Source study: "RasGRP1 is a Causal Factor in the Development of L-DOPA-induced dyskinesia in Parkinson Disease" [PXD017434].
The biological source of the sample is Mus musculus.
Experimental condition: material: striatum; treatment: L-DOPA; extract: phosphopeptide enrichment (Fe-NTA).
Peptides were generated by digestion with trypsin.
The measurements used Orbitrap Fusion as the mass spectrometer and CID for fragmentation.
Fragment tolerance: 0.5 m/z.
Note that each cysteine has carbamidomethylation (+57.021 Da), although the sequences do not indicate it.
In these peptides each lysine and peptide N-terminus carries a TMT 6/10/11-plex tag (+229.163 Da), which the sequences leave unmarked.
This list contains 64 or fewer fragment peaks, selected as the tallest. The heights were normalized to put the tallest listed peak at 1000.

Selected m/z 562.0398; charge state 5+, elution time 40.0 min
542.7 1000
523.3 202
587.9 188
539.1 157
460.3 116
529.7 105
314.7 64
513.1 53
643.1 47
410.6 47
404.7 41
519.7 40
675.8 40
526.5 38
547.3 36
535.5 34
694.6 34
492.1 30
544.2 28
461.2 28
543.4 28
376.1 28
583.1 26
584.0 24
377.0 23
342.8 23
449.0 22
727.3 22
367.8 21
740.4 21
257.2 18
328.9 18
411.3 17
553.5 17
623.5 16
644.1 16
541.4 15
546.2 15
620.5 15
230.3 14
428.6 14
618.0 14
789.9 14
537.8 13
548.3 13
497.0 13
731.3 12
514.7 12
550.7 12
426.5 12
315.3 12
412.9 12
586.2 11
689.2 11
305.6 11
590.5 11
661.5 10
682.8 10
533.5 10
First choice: DDSHS(ph)AEDS(ph)EDEKDDHK
How sure: leaning
Not ruled out: DDS(ph)HSAEDS(ph)EDEKDDHK - doubtful
Organism: Mus musculus
Peak annotations for the first candidate:
y3(2+): 314.7
b4(2+): 342.8
y1: 376.1
b2: 460.3
b2+i: 461.2
precursor-H3PO4(5+): 542.7
b3: 547.3
b3+i: 548.3
b11-H3PO4(2+): 740.4